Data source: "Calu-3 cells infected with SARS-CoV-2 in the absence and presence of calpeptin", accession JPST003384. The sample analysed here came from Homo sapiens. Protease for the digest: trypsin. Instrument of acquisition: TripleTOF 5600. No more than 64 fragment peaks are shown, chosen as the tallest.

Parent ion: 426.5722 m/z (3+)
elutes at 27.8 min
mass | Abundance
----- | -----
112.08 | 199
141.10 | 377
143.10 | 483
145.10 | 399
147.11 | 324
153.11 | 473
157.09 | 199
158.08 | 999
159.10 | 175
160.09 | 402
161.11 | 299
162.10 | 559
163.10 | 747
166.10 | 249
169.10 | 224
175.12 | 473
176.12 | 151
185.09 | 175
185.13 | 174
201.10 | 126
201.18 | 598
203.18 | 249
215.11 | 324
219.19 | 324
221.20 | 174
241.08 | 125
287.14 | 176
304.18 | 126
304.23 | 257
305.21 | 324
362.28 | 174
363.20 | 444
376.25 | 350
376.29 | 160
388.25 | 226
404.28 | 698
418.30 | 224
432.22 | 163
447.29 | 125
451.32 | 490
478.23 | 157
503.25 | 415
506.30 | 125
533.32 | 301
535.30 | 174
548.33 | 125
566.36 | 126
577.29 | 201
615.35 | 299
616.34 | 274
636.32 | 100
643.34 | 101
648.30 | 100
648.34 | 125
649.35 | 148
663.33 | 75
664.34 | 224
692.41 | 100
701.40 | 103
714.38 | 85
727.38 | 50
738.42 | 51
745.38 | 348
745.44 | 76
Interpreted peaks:
  175.12 y1
  363.20 y3
  478.23 y4
  577.29 y5
  648.34 y6
  745.38 y7
  404.28 b1
  533.32 b2
  701.40 b4
  727.38 y7-H2O
  376.29 a1
  305.21 cleaved tag
Best match: (+304.21)-VEPAVDTSR (99%)
Modified residues: an iTRAQ 8-plex tag on the N-terminus | Chemical formula: C47[13C]7H92N15[15N]O19 | Error: +1.4 ppm | Explained intensity: 20% | Cleavages seen: 7 of 8 | From protein: Filamin-B (FLNB, O75369) | Precursor neutral mass: 1276.695 Da | Order not fixed by the main ion series: T7-S8